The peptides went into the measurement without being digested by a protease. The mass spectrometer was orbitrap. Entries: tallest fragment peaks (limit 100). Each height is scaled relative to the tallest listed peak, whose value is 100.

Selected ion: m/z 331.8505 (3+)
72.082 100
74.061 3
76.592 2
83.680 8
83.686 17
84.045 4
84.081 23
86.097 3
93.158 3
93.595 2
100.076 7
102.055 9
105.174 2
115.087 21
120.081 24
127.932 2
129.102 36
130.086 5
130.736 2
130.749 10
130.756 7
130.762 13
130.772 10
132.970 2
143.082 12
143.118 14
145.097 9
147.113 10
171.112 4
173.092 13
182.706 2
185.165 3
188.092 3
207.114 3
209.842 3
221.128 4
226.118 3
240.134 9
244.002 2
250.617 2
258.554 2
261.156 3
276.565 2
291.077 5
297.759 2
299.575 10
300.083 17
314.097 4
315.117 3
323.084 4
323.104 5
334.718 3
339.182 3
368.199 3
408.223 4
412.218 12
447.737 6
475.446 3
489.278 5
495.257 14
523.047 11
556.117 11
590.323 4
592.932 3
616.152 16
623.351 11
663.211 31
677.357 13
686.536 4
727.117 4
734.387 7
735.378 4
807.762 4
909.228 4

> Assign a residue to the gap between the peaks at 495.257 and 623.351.
Gap: 128.094 | Match: lysine (K) | Residue mass: 128.095

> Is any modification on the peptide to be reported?
Nope.

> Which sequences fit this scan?
VAAEKSFNK 99%

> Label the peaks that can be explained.
immonium V at 72.082; y1-H2O at 129.102; immonium F at 120.081; immonium K-NH3 at 84.081; y4 at 495.257; a2 at 143.118; y7++ at 412.218; y5 at 623.351; y1 at 147.113; immonium E at 102.055; y6-H2O at 734.387; y8++ at 447.737; y1-NH3 at 130.086; b2 at 171.112; immonium E-H2O at 84.045; y3 at 408.223; y1++ at 74.061; y2 at 261.156

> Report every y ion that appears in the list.
y1, y2, y3, y4, y5, y7 and y8.